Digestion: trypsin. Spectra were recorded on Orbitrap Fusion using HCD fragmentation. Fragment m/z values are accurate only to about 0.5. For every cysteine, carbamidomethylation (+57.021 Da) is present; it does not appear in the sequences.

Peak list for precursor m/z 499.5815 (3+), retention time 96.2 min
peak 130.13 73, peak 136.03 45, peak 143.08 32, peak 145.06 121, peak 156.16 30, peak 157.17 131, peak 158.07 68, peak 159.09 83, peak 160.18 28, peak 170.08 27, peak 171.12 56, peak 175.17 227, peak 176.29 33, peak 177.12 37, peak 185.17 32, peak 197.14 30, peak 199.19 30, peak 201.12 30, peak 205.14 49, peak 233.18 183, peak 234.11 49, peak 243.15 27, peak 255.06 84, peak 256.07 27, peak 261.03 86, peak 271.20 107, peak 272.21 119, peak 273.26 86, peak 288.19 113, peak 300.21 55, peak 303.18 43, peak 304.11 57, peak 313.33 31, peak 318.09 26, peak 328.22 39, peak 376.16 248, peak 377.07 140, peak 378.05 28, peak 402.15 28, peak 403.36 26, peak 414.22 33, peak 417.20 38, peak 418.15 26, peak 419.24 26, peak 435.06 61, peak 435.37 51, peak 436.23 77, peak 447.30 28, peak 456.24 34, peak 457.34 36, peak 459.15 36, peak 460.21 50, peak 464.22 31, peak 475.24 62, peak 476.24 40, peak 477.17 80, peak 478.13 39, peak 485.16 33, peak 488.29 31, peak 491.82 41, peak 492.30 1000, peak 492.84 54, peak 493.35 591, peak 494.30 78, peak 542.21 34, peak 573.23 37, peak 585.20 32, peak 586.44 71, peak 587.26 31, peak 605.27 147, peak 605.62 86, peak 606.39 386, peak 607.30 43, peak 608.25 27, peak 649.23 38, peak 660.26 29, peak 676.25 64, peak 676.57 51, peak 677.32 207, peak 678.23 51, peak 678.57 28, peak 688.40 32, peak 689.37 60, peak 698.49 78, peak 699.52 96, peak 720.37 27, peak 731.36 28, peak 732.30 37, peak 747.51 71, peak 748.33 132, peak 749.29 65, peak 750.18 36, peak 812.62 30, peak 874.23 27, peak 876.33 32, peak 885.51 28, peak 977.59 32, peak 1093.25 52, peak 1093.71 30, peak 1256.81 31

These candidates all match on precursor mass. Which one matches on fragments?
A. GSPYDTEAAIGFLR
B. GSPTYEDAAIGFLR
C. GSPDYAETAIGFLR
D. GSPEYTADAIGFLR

It's A: GSPYDTEAAIGFLR.

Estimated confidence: 0.99
Fragment assignments:
492.30,y4
175.17,y1
677.32,y12++
157.17,y1-H2O
145.06,b2
288.19,y2
271.20,y2-NH3
605.62,b12++
747.51,y7
475.24,y4-NH3
435.37,y3
136.03,immonium Y
732.30,b7-H2O
977.59,y9
720.37,y13++